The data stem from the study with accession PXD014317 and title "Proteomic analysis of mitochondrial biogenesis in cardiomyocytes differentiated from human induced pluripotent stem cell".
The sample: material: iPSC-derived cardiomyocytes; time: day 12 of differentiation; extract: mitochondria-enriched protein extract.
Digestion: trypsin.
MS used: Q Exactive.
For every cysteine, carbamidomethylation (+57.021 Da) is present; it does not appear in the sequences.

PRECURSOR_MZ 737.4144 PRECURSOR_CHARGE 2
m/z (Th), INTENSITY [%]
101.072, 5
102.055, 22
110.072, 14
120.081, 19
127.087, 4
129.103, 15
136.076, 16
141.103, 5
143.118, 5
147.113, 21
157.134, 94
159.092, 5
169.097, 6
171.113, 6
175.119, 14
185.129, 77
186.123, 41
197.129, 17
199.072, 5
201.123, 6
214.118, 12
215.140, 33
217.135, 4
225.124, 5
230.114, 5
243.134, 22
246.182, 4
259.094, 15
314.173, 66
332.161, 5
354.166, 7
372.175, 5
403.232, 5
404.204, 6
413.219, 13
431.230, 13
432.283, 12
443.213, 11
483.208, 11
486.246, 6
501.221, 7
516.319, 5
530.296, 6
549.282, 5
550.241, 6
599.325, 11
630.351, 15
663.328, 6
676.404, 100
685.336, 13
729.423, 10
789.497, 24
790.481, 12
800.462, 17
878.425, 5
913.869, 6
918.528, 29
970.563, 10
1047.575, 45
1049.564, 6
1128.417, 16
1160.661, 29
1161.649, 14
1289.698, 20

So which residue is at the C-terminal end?
It is lysine (K).

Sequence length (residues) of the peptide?
13 residues.

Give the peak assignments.
y1 +K	147.113
y2 +V	246.182
y8	918.528
y9 +E	1047.575
y10 +L	1160.661
y11 +E	1289.698
b2 +IA	185.129
b3 +E	314.173
y1-H2O	129.103
a2	157.134
internal-ELE-H2O	354.166
internal-ELE	372.175
internal-AELE	443.213
immonium Q	101.072
immonium E	102.055

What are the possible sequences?
IAELESLTSRQVK - probable